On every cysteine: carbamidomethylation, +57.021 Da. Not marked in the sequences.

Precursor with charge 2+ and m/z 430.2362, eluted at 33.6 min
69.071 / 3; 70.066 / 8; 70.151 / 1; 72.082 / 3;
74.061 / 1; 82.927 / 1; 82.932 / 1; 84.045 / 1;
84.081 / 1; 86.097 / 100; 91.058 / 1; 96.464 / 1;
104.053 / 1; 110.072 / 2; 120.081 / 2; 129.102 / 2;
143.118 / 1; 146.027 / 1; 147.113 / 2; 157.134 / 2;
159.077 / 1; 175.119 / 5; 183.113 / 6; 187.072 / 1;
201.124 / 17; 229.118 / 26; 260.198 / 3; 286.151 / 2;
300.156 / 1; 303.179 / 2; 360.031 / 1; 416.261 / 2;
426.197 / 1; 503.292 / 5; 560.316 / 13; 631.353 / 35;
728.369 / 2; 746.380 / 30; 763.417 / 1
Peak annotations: y1 175.119, y2 303.179, y3 416.261, y4 503.292, y5 560.316, y6 631.353, y7 746.380, b2 229.118, b3 300.156, y2-NH3 286.151, y7-H2O 728.369, b5-H2O 426.197, a2 201.124, int. DA-CO 159.077, int. DA 187.072, immonium Q-NH3 84.045, immonium L/I 86.097
Ranking:
1. IDAGSIQR, probability 0.99
Modifications: none
Monoisotopic mass: 858.4559 Da
Error: +2.2 ppm
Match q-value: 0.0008
From protein: FXNA-like protease (WBGene00092645, A0A2A6CW50)
Protein positions: 757-764
Protein's organism: Pristionchus pacificus
Precursor neutral mass: 858.458 Da
Order not fixed by the main ion series: none

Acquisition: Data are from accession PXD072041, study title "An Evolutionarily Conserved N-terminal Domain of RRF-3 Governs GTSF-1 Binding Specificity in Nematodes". Organisms in this study: Caenorhabditis briggsae and Pristionchus pacificus. Recorded for this sample: material: whole animals (gravid adults); genotype: wild type; treatment: IgG control (rabbit IgG); time: adult; extract: immunoprecipitation. The sample was digested using trypsin. Note that the data were acquired on Q Exactive Plus with HCD fragmentation.